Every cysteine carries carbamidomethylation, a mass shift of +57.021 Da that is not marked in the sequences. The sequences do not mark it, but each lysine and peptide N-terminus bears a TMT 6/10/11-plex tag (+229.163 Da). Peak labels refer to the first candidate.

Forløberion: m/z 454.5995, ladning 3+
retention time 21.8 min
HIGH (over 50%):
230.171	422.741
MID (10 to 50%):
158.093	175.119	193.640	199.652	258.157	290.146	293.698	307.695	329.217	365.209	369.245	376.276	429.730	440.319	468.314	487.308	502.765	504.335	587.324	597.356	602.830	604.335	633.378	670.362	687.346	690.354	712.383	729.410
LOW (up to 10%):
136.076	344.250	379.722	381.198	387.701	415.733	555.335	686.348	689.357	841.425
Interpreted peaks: 376.276 y1 +K, 504.335 y2 +Q, 633.378 y3 +E, 193.640 b1(2+) +R, 307.695 b3(2+) +VE, 729.410 b4 +D, 365.209 b4(2+), 429.730 b5(2+) +E, 487.308 y2-NH3, 468.314 b2-NH3, 597.356 b3-NH3, 712.383 b4-NH3, 841.425 b5-NH3, 230.171 whole tag
Top hit: RVEDEQK (prob. 0.99)
Mass error: +3.7 ppm
Intensity explained: 43%
Cleavages seen: 5 of 6
Source protein: Ankyrin-2 (Ank2, Q8C8R3)
Protein positions: 1743-1749
Neutral mass: 1360.777 Da

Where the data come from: Biological source: Mus musculus. Conditions of this sample: material: spinal cord, Triton X-100 insoluble fraction; extract: 0.5% Triton X-100 insoluble fraction. Proteolysis was carried out with trypsin. Acquired on Orbitrap Fusion Lumos.